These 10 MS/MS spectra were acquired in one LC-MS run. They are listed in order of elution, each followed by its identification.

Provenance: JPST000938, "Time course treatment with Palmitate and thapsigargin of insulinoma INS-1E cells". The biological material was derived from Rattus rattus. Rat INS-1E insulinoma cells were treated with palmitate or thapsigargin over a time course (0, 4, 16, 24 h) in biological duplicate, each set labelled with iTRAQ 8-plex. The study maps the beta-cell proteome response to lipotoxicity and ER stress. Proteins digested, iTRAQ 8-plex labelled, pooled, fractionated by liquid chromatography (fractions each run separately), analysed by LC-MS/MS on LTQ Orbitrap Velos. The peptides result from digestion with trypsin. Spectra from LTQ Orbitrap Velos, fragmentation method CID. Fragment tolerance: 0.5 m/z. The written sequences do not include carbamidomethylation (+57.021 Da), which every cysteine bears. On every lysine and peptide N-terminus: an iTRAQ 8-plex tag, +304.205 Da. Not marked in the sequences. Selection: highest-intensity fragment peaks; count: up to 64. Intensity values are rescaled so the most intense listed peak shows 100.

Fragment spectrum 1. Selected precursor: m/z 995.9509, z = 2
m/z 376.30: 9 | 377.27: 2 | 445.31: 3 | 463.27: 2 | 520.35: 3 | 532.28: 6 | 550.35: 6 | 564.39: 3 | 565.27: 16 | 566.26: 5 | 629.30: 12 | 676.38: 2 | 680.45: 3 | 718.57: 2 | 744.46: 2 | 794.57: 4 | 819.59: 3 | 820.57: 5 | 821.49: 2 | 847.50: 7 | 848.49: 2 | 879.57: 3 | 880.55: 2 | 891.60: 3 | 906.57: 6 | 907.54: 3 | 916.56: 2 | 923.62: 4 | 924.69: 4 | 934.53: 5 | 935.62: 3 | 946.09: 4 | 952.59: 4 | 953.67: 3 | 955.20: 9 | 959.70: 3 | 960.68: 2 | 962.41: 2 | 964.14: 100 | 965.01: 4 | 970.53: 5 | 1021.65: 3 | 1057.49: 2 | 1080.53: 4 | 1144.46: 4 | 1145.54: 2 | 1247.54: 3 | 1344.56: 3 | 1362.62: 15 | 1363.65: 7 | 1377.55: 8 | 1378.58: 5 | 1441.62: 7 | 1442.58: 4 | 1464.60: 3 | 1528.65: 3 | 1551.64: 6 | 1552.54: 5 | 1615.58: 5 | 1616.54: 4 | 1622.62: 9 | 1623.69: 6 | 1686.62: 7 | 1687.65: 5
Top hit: ASSPAESSPEDSGYM[Oxidation]R
Confidence in the match: 99%
Alternatives: -
Matched intensity: 32%
Peak annotations:
629.30  y5+
744.46  y6+
970.53  y8+
1057.49  y9+
1144.46  y10+
1441.62  y13+
1528.65  y14+
376.30  b1+
463.27  b2+
550.35  b3+
718.57  b5+
847.50  b6+
934.53  b7+
1021.65  b8+
1247.54  b10+
1362.62  b11+
445.31  b2-H2O+
532.28  b3-H2O+
916.56  b7-H2O+
906.57  a7+
377.27  b1+ 13C
848.49  b6+ 13C
935.62  b7+ 13C
1145.54  y10+ 13C
1363.65  b11+ 13C
1442.58  y13+ 13C

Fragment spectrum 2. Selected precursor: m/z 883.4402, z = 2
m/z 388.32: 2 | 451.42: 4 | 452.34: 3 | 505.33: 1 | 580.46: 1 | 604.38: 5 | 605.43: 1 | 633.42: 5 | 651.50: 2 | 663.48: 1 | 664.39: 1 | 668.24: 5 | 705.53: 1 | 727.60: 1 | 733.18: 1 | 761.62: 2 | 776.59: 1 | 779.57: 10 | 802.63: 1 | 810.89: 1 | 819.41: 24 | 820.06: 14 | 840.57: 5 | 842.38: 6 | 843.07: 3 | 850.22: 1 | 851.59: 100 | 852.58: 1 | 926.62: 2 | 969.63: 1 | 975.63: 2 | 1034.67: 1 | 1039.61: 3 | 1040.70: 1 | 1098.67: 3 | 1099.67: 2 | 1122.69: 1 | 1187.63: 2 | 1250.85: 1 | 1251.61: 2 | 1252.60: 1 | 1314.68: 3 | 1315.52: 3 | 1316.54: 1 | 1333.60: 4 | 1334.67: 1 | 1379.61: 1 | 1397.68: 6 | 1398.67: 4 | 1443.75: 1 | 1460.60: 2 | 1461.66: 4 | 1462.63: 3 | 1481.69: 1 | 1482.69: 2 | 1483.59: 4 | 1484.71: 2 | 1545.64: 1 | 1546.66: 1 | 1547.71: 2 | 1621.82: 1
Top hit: M[Oxidation]TDEEIM[Oxidation]EK
Confidence in the match: 90%
Alternatives: -
Matched intensity: 15%
Peak annotations:
451.42  y1+
580.46  y2+
840.57  y4+
1098.67  y6+
1314.68  y8+
452.34  b1+
926.62  b5+
1039.61  b6+
1315.52  b8+
779.57  b4-H2O+
1040.70  b6+ 13C
1099.67  y6+ 13C
1316.54  b8+ 13C

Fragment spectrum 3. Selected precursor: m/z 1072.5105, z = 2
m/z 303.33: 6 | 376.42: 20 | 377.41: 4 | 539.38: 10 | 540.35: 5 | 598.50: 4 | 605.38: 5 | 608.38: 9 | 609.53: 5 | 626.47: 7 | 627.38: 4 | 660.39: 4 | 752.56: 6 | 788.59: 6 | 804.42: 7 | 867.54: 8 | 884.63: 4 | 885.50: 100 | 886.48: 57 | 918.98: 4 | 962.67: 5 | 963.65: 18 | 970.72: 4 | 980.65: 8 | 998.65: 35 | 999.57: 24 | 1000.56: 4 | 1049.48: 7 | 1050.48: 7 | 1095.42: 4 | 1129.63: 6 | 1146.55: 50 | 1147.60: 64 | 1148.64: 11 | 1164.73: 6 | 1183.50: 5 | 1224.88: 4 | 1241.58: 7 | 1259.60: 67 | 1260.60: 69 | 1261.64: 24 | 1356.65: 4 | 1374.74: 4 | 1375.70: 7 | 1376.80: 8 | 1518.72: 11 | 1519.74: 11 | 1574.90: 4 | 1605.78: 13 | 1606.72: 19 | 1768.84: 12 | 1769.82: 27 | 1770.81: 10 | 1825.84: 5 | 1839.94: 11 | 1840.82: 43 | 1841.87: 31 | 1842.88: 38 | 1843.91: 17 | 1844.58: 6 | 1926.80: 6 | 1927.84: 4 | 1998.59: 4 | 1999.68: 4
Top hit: AYSGSDLPSGTSGGGGADGAR
Confidence in the match: 99%
Alternatives: -
Matched intensity: 52%
Peak annotations:
303.33  y3+
660.39  y8+
804.42  y10+
1049.48  y13+
1146.55  y14+
1259.60  y15+
1374.74  y16+
1518.72  y18+
1605.78  y19+
1768.84  y20+
376.42  b1+
539.38  b2+
626.47  b3+
885.50  b6+
998.65  b7+
1129.63  y14-NH3+
1241.58  y15-H2O+
1356.65  y16-H2O+
608.38  b3-H2O+
752.56  b5-H2O+
867.54  b6-H2O+
980.65  b7-H2O+
1164.73  b9-H2O+
598.50  a3+
970.72  a7+
377.41  b1+ 13C
540.35  b2+ 13C
609.53  b3-H2O+ 13C
886.48  b6+ 13C
999.57  b7+ 13C
1519.74  y18+ 13C

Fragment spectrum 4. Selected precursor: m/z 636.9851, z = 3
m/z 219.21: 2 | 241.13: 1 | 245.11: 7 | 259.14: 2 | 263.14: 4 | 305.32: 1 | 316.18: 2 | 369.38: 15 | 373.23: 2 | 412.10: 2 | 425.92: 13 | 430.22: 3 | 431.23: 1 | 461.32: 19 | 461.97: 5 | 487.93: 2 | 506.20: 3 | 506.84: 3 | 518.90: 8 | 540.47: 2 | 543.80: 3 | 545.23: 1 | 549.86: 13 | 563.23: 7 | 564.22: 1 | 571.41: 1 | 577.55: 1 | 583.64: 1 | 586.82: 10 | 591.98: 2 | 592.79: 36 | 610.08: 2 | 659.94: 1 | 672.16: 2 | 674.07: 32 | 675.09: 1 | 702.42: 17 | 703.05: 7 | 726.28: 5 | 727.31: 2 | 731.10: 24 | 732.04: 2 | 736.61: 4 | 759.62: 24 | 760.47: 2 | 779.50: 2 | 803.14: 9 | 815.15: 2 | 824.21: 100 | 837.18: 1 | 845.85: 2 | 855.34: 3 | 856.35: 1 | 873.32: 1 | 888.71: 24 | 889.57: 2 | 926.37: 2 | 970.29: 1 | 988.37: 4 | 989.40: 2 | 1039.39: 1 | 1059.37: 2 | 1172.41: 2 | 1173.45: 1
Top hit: KLADM[Oxidation]YGGGEED
Confidence in the match: 99%
Alternatives: -
Matched intensity: 77%
Peak annotations:
263.14  y2+
506.20  y5+
563.23  y6+
726.28  y7+
873.32  y8+
988.37  y9+
1059.37  y10+
1172.41  y11+
369.38  b1++
425.92  b2++
461.32  b3++
518.90  b4++
592.79  b5++
674.07  b6++
702.42  b7++
731.10  b8++
759.62  b9++
824.21  b10++
888.71  b11++
245.11  y2-H2O+
855.34  y8-H2O+
564.22  y6+ 13C
727.31  y7+ 13C
856.35  y8-H2O+ 13C
989.40  y9+ 13C
1173.45  y11+ 13C

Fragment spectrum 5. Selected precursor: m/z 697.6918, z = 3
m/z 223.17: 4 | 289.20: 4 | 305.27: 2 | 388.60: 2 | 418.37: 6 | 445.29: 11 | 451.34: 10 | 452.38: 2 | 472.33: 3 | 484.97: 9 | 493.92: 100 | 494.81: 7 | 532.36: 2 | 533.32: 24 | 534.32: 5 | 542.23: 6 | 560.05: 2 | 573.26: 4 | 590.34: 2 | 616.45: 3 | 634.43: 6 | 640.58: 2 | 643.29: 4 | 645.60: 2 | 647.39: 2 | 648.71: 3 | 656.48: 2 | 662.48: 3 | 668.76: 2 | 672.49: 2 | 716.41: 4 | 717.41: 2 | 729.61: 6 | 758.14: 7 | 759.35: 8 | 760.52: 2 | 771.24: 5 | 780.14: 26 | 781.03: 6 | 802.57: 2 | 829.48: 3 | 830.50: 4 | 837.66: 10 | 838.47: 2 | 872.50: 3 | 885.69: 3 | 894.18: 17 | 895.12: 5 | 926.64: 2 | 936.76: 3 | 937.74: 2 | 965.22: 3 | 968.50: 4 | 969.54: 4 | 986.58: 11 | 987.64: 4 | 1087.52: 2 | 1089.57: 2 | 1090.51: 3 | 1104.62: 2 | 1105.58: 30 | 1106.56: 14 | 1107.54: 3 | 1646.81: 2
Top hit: LDTPATSDPLSEDRGGR
Confidence in the match: 99%
Alternatives: -
Matched intensity: 67%
Peak annotations:
289.20  y3+
445.29  y4+
223.17  y4++
986.58  y9+
493.92  y9++
645.60  y12++
729.61  y14++
780.14  y15++
837.66  y16++
418.37  b1+
533.32  b2+
634.43  b3+
802.57  b5+
1105.58  b8+
1646.81  b13+
759.35  y7-NH3+
872.50  y8-NH3+
968.50  y9-H2O+
484.97  y9-H2O++
616.45  b3-H2O+
534.32  b2+ 13C
760.52  y7-NH3+ 13C
987.64  y9+ 13C
1106.56  b8+ 13C

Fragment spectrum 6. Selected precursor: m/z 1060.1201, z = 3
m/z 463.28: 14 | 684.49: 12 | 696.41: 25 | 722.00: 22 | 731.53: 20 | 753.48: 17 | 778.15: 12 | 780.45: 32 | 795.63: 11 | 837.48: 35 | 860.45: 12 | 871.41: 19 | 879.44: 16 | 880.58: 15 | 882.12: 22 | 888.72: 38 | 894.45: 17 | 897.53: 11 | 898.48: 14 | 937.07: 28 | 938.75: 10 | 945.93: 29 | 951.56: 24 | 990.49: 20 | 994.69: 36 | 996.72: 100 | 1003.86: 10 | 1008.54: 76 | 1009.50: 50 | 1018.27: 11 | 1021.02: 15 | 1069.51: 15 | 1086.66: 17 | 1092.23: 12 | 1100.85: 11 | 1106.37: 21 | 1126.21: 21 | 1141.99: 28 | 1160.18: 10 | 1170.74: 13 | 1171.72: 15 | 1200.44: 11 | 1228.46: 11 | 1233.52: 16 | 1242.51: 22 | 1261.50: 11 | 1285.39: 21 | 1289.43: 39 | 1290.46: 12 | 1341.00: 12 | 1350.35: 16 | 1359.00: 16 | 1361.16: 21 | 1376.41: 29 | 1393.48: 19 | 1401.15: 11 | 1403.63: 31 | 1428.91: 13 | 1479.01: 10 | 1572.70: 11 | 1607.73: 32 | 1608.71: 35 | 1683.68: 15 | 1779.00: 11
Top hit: GGGGYGGSGDGYNGFGNDGGYGGGGPGYSGGSR
Confidence in the match: 99%
Alternatives: -
Matched intensity: 46%
Peak annotations:
463.28  y5+
780.45  y8+
837.48  y9+
894.45  y10+
951.56  y11+
1008.54  y12+
1228.46  y14+
1285.39  y15+
888.72  y20++
696.41  b5+
753.48  b6+
897.53  b8+
1069.51  b10+
1289.43  b12+
1403.63  b13+
1607.73  b15+
1779.00  b17+
1200.44  b25++
1359.00  b28++
990.49  y12-H2O+
879.44  b8-H2O+ or y20-H2O++
1171.72  b24++ or y13+
1009.50  y12+ 13C
1290.46  b12+ 13C
1608.71  b15+ 13C

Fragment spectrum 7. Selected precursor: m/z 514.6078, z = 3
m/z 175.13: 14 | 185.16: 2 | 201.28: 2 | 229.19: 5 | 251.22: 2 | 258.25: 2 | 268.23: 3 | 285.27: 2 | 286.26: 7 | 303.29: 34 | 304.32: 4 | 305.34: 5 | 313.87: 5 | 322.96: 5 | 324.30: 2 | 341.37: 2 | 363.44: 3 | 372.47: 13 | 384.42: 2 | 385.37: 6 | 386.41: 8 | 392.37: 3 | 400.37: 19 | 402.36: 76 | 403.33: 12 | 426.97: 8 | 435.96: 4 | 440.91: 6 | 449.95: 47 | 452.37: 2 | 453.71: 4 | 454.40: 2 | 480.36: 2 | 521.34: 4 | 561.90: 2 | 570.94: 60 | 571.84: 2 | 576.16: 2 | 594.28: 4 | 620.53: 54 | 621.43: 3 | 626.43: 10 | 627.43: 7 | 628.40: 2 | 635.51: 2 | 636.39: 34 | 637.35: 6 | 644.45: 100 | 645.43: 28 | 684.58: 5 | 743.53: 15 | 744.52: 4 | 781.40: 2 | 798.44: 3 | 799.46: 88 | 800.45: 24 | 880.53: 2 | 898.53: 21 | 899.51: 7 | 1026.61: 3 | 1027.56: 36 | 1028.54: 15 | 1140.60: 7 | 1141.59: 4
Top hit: SEDYVELVQR
Confidence in the match: 99%
Alternatives: -
Matched intensity: 89%
Peak annotations:
175.13  y1+
303.29  y2+
402.36  y3+
258.25  y4++
644.45  y5+
322.96  y5++
743.53  y6+
372.47  y6++
392.37  b1+
521.34  b2+
636.39  b3+
799.46  b4+
400.37  b4++
898.53  b5+
449.95  b5++
1027.56  b6+
1140.60  b7+
570.94  b7++
620.53  b8++
684.58  b9++
285.27  y2-H2O+
286.26  y2-NH3+
385.37  y3-NH3+
626.43  y5-H2O+
880.53  b5-H2O+
440.91  b5-H2O++
561.90  b7-H2O++
403.33  y3+ 13C
637.35  b3+ 13C
645.43  y5+ 13C
744.52  y6+ 13C
800.45  b4+ 13C
899.51  b5+ 13C
1028.54  b6+ 13C
1141.59  b7+ 13C

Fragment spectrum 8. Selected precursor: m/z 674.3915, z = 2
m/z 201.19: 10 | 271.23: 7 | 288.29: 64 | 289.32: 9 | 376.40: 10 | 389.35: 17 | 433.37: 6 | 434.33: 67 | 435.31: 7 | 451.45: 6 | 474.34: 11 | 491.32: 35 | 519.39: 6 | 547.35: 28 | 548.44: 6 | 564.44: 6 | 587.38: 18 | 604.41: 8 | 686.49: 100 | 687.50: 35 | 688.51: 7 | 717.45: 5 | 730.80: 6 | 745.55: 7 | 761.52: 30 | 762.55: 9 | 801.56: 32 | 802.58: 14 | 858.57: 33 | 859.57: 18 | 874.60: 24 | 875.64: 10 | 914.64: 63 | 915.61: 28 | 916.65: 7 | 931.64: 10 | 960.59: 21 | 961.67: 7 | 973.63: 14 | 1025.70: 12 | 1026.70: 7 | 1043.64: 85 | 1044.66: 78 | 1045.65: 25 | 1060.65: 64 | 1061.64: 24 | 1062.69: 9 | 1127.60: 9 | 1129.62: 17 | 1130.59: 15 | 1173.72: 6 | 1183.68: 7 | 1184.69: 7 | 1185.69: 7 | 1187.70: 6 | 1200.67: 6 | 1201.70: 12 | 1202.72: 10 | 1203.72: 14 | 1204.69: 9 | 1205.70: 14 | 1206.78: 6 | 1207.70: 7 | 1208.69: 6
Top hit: ELDVLGELR
Confidence in the match: 99%
Alternatives: -
Matched intensity: 53%
Peak annotations:
288.29  y2+
474.34  y4+
587.38  y5+
686.49  y6+
801.56  y7+
914.64  y8+
434.33  b1+
547.35  b2+
761.52  b4+
874.60  b5+
931.64  b6+
1060.65  b7+
1173.72  b8+
271.23  y2-NH3+
519.39  a2+
435.31  b1+ 13C
548.44  b2+ 13C
687.50  y6+ 13C
762.55  b4+ 13C
802.58  y7+ 13C
875.64  b5+ 13C
915.61  y8+ 13C
1061.64  b7+ 13C

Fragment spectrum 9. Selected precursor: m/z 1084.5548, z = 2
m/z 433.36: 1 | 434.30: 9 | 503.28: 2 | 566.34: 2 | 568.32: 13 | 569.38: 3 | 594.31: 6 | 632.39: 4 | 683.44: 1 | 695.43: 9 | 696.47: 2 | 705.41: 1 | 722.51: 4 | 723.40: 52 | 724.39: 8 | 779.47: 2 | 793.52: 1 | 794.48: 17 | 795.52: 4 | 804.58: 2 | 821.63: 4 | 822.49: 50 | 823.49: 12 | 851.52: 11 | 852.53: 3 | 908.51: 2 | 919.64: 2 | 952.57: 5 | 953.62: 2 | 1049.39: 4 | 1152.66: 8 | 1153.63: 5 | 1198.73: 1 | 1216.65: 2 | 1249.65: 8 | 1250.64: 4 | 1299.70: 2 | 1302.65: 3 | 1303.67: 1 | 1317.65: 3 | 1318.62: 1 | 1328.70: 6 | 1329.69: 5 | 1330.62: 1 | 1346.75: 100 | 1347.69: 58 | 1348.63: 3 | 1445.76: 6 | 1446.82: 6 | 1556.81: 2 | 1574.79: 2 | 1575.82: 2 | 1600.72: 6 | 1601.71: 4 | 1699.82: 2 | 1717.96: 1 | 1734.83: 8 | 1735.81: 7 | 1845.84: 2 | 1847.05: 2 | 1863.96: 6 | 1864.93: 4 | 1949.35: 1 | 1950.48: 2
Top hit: ECEVPPSLTPADVFFR
Confidence in the match: 99%
Alternatives: -
Matched intensity: 86%
Peak annotations:
568.32  y4+
683.44  y5+
851.52  y7+
952.57  y8+
1152.66  y10+
1249.65  y11+
1346.75  y12+
1445.76  y13+
1734.83  y15+
434.30  b1+
594.31  b2+
723.40  b3+
822.49  b4+
919.64  b5+
1216.65  b8+
1317.65  b9+
1600.72  b12+
1328.70  y12-H2O+
1556.81  y14-H2O+
1299.70  b9-H2O+
566.34  a2+
695.43  a3+
794.48  a4+
569.38  y4+ 13C
724.39  b3+ 13C
823.49  b4+ 13C
852.53  y7+ 13C
953.62  y8+ 13C
1153.63  y10+ 13C
1250.64  y11+ 13C
1318.62  b9+ 13C
1347.69  y12+ 13C
1446.82  y13+ 13C
1601.71  b12+ 13C
1735.81  y15+ 13C

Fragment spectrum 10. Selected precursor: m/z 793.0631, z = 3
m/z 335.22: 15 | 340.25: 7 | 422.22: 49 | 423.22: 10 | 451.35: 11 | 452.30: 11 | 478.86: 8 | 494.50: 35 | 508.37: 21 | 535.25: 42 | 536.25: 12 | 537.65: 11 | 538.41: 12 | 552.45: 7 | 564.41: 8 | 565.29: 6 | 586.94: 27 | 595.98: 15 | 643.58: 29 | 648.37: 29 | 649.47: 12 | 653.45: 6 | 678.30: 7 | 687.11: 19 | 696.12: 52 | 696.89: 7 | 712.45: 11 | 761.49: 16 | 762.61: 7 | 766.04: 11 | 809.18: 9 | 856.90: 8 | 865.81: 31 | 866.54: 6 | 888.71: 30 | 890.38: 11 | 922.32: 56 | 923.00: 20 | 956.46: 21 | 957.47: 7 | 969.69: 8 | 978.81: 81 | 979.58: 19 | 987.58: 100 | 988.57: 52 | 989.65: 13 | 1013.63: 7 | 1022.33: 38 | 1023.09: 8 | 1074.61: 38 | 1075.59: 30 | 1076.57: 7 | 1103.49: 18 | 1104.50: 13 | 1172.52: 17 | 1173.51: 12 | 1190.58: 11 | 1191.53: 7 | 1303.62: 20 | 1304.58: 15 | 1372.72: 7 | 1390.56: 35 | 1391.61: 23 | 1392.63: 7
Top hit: M[Oxidation]LM[Oxidation]EDFSLSPEIILSCR
Confidence in the match: 99%
Alternatives: -
Matched intensity: 81%
Peak annotations:
335.22  y2+
422.22  y3+
535.25  y4+
648.37  y5+
761.49  y6+
890.38  y7+
987.58  y8+
494.50  y8++
1074.61  y9+
537.65  y9++
452.30  b1+
712.45  b3+
956.46  b5+
478.86  b5++
1103.49  b6+
552.45  b6++
1190.58  b7+
595.98  b7++
1303.62  b8+
1390.56  b9+
696.12  b9++
809.18  b11++
865.81  b12++
922.32  b13++
978.81  b14++
1022.33  b15++
1172.52  b7-H2O+
643.58  b8-H2O++
1372.72  b9-H2O+
687.11  b9-H2O++
969.69  b14-H2O++
423.22  y3+ 13C
536.25  y4+ 13C
649.47  y5+ 13C
762.61  y6+ 13C
957.47  b5+ 13C
988.57  y8+ 13C
1075.59  y9+ 13C
1104.50  b6+ 13C
1173.51  b7-H2O+ 13C
1191.53  b7+ 13C
1304.58  b8+ 13C
1391.61  b9+ 13C